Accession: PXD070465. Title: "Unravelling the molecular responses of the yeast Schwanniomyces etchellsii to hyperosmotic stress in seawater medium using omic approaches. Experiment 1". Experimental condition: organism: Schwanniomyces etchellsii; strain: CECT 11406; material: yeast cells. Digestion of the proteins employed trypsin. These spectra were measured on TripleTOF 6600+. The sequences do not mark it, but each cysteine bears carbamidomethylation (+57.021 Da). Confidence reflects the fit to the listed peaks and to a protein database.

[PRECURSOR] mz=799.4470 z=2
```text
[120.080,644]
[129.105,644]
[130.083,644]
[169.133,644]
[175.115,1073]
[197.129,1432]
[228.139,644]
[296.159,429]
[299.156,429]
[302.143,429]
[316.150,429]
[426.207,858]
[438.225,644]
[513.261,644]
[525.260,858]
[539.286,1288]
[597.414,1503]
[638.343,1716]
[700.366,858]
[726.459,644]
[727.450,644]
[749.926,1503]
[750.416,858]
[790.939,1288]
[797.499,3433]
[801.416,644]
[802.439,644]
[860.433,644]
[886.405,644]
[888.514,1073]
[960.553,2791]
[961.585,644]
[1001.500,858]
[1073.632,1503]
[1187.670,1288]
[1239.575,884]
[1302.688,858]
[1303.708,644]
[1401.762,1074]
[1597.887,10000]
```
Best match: VPVDNLYAEPLVLR (99%)
Mods: none
Molecular formula: C74H120N18O21
Error: -5.1 ppm
Share of listed intensity explained: 71%
Cleavages seen: 10 of 13
Precursor neutral mass: 1596.879 Da
Residues the ladder does not order: P10-L13
Assignments:
```text
[120.080,644] "unknown"
[129.105,644] "unknown"
[130.083,644] "unknown"
[169.133,644] "a2"
[175.115,1073] "y1"
[197.129,1432] "b2"
[228.139,644] "unknown"
[296.159,429] "unknown"
[299.156,429] "unknown"
[302.143,429] "unknown"
[316.150,429] "unknown"
[426.207,858] "unknown"
[438.225,644] "unknown"
[513.261,644] "unknown"
[525.260,858] "b5"
[539.286,1288] "internal-PVDNL"
[597.414,1503] "y5"
[638.343,1716] "b6"
[700.366,858] "unknown"
[726.459,644] "y6"
[727.450,644] "unknown"
[749.926,1503] "y13 2+"
[750.416,858] "unknown"
[790.939,1288] "precursor-NH3 2+"
[797.499,3433] "y7"
[801.416,644] "b7"
[802.439,644] "unknown"
[860.433,644] "unknown"
[886.405,644] "unknown"
[888.514,1073] "unknown"
[960.553,2791] "y8"
[961.585,644] "unknown"
[1001.500,858] "b9"
[1073.632,1503] "y9"
[1187.670,1288] "y10"
[1239.575,884] "unknown"
[1302.688,858] "y11"
[1303.708,644] "unknown"
[1401.762,1074] "y12"
[1597.887,10000] "precursor"
```